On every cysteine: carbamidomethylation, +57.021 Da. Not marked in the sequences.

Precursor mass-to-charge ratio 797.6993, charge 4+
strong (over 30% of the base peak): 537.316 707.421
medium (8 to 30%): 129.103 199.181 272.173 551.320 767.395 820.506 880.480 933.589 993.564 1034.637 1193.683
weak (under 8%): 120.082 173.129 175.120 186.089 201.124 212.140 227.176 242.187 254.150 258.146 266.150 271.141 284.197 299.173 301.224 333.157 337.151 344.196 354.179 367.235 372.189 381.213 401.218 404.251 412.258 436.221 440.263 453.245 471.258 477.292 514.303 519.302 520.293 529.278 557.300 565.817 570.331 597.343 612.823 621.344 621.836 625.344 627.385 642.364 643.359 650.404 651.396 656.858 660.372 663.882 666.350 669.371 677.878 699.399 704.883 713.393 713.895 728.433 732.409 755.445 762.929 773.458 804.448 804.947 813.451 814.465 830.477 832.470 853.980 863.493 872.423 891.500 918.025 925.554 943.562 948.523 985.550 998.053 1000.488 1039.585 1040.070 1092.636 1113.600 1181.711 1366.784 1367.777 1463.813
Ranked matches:
- LKNVDRSTAQQLAVTVGNVTVIITDFKEK [99%]
Modifications: none
Monoisotopic mass: 3186.7612 Da
Precursor error: +2.2 ppm
Bonds covered: 20 of 28
Protein match: RING1 and YY1-binding protein (RYBP, Q8N488)
Residues: 148-176
Stretches of unproven order: L1-K2, N3-D5, R6-S7, T8-A9, T15-V16, K27-K29
Assigned peaks: 404.251 y(3), 551.320 y(4), 666.350 y(5), 767.395 y(6), 880.480 y(7), 993.564 y(8), 1092.636 y(9), 1193.683 y(10), 597.343 y(10)(2+), 1463.813 y(13), 732.409 y(13)(2+), 832.470 y(15)(2+), 242.187 b(2), 570.331 b(5), 813.451 b(7), 985.550 b(9), 1113.600 b(10), 557.300 b(10)(2+), 621.344 b(11)(2+), 677.878 b(12)(2+), 713.393 b(13)(2+), 762.929 b(14)(2+), 891.500 b(17)(2+), 948.523 b(18)(2+), 998.053 b(19)(2+), 699.399 b(20)(3+), 129.103 y(1)-H2O, 258.146 y(2)-H2O, 612.823 b(11)-NH3(2+), 669.371 b(12)-NH3(2+), 704.883 b(13)-NH3(2+), 804.448 b(15)-H2O(2+), 804.947 b(15)-NH3(2+), 853.980 b(16)-H2O(2+), 1039.585 b(20)-H2O(2+), 1040.070 b(20)-NH3(2+), 271.141 internal-VGN, 284.197 internal-LAV, 372.189 internal-TVGN, 412.258 internal-QLAV, 120.082 Imm-F, 713.895 b(13)(2+) 13C

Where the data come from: The sample material stems from Homo sapiens. The proteins had been digested by trypsin. Fragmentation by HCD.